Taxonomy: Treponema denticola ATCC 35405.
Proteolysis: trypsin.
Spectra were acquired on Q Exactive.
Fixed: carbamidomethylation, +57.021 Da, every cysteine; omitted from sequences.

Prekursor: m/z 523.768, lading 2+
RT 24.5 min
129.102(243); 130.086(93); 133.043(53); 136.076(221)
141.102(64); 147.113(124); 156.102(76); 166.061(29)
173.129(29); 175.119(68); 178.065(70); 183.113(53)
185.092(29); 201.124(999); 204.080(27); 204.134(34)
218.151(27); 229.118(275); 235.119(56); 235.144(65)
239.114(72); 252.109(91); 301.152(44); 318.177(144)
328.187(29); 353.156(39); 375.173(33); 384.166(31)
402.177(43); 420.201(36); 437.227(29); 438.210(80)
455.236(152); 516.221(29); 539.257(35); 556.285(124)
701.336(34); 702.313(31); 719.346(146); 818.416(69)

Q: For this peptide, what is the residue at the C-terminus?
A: Residue: lysine (K).

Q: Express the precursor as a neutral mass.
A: Applying (m/z − 1.00728) × 2 yields 1045.521 Da.

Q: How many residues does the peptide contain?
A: 9 residues in total.

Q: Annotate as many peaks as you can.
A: y1 +K = 147.11, y2 +G = 204.13, y3 +N = 318.18, y4 +H = 455.24, y5 +T = 556.29, y6 +Y = 719.35, y7 +V = 818.42, b2 +DI = 229.12, b3 +V = 328.19, y1-18 = 129.10, y1-17 = 130.09, y3-17 = 301.15, y4-18 = 437.23, y4-17 = 438.21, y5-17 = 539.26, y6-18 = 701.34, a2 = 201.12, internal TH = 239.11, internal HN = 252.11, internal THN = 353.16, internal YTH-18 = 384.17, internal YTH = 402.18, internal YTHN = 516.22, immonium Y = 136.08

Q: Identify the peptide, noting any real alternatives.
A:
  DIVYTHNGK | confident

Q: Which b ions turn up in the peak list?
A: b2 and b3.

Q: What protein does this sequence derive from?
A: Methyl-accepting chemotaxis protein DmcA (dmcA, F7IV85), residues 111 to 119.

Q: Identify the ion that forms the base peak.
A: For m/z 201.124, the assignment is a2: the first 2 residues (DI), charge 1+, minus CO.